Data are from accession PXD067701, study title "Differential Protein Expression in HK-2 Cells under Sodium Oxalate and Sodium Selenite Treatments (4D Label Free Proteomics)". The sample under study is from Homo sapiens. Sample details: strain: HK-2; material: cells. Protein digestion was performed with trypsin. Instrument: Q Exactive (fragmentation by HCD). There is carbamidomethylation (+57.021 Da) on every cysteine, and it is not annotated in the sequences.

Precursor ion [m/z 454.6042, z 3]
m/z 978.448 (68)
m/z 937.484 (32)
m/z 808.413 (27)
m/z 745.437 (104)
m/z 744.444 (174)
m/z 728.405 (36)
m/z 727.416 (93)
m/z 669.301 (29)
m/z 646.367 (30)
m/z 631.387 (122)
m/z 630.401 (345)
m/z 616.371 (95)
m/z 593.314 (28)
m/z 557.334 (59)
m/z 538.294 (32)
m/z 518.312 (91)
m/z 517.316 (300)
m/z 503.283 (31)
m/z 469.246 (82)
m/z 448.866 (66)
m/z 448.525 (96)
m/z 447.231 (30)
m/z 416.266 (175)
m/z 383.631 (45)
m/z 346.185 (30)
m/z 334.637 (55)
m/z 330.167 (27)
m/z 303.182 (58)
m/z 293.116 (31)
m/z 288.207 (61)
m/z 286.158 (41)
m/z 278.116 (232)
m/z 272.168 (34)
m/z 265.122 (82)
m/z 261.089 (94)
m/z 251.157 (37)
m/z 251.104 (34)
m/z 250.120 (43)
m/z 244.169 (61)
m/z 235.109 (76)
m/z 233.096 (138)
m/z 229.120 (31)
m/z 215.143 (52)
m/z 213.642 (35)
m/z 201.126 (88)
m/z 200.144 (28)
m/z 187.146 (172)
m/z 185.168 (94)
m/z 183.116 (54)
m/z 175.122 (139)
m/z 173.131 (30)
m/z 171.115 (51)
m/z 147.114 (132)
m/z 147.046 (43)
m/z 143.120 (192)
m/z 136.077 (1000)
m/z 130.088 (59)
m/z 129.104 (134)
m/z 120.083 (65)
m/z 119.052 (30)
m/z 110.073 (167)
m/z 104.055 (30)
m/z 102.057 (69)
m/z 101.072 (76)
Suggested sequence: unknown